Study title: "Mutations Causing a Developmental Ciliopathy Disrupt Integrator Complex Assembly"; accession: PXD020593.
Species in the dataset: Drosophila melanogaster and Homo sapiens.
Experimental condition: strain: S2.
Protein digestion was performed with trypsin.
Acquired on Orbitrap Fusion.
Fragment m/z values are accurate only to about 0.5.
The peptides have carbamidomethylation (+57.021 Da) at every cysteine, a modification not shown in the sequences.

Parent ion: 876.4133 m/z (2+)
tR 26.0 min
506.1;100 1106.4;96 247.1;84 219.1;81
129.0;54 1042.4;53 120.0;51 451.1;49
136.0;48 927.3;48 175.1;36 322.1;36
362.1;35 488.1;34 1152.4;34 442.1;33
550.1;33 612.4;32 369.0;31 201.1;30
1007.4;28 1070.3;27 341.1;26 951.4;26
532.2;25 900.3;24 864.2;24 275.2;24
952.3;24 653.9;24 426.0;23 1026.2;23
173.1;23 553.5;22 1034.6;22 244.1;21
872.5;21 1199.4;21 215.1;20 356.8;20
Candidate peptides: {"(-17.03)-QSGLGSSSNSSNLVEFR": "very high, 99%"}
Mods: cyclisation to pyroglutamate on the N-terminus
Elemental formula: C72H114N22O29
Error: -0.1 ppm
Matched intensity: 27%
Bonds covered: 9 of 16
From protein: Proteasomal ubiquitin receptor ADRM1 homolog (Rpn13, Q7K2G1)
Species: Drosophila melanogaster
Observed mass: 1750.812 Da
Fragment assignments:
120.0,Imm-F
175.1,y1
322.1,y2
341.1,a4
369.0,b4
426.0,b5
451.1,y3
532.2,y4-18
550.1,y4
864.2,y7
951.4,y8
1152.4,y10